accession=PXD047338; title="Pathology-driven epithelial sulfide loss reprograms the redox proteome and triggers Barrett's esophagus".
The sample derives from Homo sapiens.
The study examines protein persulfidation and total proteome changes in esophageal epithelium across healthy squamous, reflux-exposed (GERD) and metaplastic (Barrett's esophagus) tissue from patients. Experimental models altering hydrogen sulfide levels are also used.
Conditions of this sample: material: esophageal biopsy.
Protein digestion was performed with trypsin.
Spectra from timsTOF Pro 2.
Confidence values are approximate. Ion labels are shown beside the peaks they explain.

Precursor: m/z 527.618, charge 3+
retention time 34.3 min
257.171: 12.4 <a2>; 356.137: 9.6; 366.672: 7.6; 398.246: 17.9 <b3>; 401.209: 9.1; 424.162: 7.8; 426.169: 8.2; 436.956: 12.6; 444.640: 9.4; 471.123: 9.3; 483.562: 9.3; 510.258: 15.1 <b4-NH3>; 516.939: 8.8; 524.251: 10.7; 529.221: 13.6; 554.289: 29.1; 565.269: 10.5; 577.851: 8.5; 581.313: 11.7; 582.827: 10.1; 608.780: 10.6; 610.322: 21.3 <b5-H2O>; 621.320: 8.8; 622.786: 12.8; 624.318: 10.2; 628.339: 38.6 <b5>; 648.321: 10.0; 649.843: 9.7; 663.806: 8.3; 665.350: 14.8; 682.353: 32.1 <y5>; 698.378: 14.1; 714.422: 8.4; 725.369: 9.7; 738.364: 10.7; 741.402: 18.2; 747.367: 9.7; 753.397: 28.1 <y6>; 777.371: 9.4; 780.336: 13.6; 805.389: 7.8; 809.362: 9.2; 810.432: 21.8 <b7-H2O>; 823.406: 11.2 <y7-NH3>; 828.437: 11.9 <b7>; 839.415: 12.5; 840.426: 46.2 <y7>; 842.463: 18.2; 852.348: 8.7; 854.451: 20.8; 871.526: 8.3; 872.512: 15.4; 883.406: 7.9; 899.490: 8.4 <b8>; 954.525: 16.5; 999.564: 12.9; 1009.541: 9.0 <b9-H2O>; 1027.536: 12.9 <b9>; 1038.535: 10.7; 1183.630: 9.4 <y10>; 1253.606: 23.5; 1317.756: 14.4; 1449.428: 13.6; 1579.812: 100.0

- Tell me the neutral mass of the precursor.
  That works out to 1579.832 Da: (m/z − 1.00728) × 3.

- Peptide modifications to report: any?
  No, there is none to report.

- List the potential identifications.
  RQLETLSAQHLER
Reliability: near certain
Competing matches: n/a

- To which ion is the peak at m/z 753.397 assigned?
  m/z: 753.397 | Ion: y6 | Description: the last 6 residues (AQHLER), charge 1+

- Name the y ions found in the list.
  y5, y6, y7 and y10.